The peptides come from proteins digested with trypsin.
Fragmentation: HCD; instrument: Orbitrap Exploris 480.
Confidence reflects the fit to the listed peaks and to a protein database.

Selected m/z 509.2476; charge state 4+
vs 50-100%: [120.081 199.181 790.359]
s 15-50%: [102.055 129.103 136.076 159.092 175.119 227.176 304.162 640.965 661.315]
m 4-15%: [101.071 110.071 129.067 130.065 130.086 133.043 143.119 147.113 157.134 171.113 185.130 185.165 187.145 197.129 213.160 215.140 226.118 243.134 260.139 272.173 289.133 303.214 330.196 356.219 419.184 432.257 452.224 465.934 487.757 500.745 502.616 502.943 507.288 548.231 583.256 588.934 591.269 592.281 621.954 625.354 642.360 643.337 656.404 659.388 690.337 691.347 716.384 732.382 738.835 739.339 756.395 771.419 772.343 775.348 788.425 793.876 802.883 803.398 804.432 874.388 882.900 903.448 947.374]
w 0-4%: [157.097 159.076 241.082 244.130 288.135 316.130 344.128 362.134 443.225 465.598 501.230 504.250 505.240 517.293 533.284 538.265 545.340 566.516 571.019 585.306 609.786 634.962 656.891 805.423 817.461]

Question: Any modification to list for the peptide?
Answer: Yes (carbamidomethylation on C4).

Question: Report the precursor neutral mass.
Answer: The value is 2032.961 Da, the product of (m/z − 1.00728) and 4.

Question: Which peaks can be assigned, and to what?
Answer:
640.965 → y15³⁺
175.119 → y1
102.055 → imm E
159.092 → imm W
133.043 → imm C(cam)
588.934 → y13³⁺
659.388 → y5
882.900 → y13²⁺
788.425 → y6
793.876 → y12-H2O²⁺
171.113 → b2
487.757 → y7²⁺
802.883 → y12²⁺
143.119 → a2
739.339 → y11²⁺ 13C
432.257 → y3
738.835 → y11²⁺
621.954 → y14³⁺
303.214 → y2
330.196 → y5²⁺
642.360 → y5-NH3
874.388 → y13-NH3²⁺
545.340 → y4
609.786 → y9²⁺

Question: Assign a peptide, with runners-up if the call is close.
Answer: LGVC(cam)KEEEDWENIEKR
ID confidence: 0.99

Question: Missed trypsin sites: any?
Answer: 2; cleavage was missed after K5 and K15.

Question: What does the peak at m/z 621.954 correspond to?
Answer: The m/z 621.954 peak is y14³⁺, meaning the last 14 residues (VCKEEEDWENIEKR), charge 3+.

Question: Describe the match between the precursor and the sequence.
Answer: Expected m/z 509.2454; deviation +4.4 ppm.

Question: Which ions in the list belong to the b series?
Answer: b2.